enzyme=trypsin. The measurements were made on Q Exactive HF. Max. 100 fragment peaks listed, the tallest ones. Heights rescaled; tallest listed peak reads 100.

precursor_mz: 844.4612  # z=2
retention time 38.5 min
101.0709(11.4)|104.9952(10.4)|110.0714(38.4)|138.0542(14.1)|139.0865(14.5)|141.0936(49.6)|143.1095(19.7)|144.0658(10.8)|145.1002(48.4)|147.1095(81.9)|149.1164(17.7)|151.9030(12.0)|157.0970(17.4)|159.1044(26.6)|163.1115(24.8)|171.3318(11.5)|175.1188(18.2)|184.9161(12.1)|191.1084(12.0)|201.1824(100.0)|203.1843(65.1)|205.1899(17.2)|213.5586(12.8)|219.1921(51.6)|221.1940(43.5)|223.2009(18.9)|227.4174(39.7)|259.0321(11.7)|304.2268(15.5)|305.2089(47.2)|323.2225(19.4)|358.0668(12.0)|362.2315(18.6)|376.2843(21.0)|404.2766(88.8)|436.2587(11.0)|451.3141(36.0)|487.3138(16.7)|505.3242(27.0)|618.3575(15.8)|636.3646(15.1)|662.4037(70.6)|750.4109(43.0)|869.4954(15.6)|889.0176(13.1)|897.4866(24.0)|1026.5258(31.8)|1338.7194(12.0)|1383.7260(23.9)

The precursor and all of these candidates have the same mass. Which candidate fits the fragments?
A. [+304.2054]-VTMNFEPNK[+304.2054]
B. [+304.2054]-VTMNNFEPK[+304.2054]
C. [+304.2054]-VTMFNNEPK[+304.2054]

A

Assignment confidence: 99%
Fragment annotation: 451.3141 is y1 +K[+304.2054] | 662.4037 is y3 +PN | 404.2766 is b1 +[+304.2054]-V | 505.3242 is b2 +T | 636.3646 is b3 +M | 750.4109 is b4 +N | 897.4866 is b5 +F | 1026.5258 is b6 +E | 487.3138 is b2-18 | 618.3575 is b3-18 | 376.2843 is a1 | 305.2089 is cleaved tag